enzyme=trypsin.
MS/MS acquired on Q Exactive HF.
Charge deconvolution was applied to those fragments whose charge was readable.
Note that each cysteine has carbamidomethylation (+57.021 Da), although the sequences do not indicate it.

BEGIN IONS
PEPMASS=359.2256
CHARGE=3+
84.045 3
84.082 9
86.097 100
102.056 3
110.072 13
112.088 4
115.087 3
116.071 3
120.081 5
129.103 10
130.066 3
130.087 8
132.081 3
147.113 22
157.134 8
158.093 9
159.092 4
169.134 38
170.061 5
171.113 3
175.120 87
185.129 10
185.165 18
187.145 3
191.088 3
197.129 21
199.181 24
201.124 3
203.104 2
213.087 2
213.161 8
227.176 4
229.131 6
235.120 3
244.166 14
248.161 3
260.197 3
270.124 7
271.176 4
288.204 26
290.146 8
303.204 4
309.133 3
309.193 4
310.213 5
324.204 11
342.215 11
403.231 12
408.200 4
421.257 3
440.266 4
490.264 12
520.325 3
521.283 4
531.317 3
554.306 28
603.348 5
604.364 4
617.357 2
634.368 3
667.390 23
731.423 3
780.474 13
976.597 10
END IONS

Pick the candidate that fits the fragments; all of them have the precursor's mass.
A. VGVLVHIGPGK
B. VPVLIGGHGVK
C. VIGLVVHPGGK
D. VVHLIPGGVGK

VPVLIGGHGVK, option B. The b and y ions that match come to 2 for A, 8 for B, 3 for C and 3 for D.

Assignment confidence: 99%
Fragment assignments: 84.082 = K-17 immonium, 86.097 = L/I immonium, 110.072 = H immonium, 129.103 = y1-18, 130.087 = y1-17, 147.113 = y1, 169.134 = a2, 171.113 = internal IG, 185.165 = internal VL-28, 197.129 = b2, 199.181 = internal LI-28, 213.161 = internal VL, 227.176 = internal LI, 303.204 = y3, 309.133 = internal GGHG, 310.213 = internal PVL, 440.266 = y4, 554.306 = y6, 667.390 = y7, 780.474 = y8, 976.597 = y10